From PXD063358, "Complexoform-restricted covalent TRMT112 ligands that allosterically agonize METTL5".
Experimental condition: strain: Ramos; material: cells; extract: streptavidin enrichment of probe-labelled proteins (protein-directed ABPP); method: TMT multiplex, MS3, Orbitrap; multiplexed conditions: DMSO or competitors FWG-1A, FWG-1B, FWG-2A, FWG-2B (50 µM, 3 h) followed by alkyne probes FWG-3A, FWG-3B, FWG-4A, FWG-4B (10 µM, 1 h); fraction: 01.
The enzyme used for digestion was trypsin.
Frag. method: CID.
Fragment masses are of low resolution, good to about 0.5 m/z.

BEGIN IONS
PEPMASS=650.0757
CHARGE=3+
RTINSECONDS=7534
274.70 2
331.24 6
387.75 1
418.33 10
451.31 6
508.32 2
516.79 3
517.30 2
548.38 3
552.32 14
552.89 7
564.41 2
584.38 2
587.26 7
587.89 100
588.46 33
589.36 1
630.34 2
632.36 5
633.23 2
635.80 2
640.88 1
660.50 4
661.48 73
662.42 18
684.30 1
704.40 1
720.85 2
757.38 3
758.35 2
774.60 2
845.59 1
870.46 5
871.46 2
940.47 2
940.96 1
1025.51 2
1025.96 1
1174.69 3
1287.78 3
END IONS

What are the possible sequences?
[+304.2071]-IPSPLGYAAIPIK[+304.2071]
Estimated probability: 99%
Other possibilities: none

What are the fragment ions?
331.24	y3++
418.33	b1
451.31	y1
516.79	b7++
552.32	b8++
564.41	y2
587.89	b9++
661.48	y3
662.42	y3 13C
774.60	y4
845.59	y5
1174.69	b9
1287.78	b10

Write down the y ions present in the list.
y1, y2, y3, y4 and y5.